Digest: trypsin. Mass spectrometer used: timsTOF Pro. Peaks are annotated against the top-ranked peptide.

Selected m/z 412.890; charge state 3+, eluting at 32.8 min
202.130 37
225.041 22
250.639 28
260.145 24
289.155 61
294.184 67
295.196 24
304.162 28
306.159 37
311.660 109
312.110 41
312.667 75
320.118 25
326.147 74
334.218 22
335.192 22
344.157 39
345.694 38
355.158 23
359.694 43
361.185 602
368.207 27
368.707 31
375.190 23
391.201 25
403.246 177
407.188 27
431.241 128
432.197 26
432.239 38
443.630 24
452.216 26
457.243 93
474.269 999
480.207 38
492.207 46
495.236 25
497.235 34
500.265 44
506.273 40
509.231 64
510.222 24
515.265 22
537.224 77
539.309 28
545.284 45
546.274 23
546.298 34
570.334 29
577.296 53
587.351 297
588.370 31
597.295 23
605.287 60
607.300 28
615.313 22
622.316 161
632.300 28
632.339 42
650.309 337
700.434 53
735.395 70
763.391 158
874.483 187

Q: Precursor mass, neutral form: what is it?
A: 1235.648 Da, calculated as (m/z − 1.00728) × 3.

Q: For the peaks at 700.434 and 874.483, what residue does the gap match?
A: Subtraction gives 174.049, which matches the residue mass of cysteine (C) with propionamide (174.046).

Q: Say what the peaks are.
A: 294.184 [y5++]; 304.162 [y2]; 306.159 [int(PAH)]; 312.110 [int(HC(pam))]; 344.157 [y3-NH3]; 361.185 [y3]; 457.243 [y4-NH3]; 474.269 [y4]; 506.273 [y8++]; 509.231 [a5]; 537.224 [b5]; 570.334 [y5-NH3]; 587.351 [y5]; 622.316 [a6]; 632.300 [b6-H2O]; 650.309 [b6]; 700.434 [y6]; 735.395 [a7]; 763.391 [b7]; 874.483 [y7]

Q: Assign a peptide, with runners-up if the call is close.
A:
  GPAHC(pam)LLLGER [99%]

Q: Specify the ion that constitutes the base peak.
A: The signal at m/z 474.269 is annotated y4: the last 4 residues (LGER), charge 1+.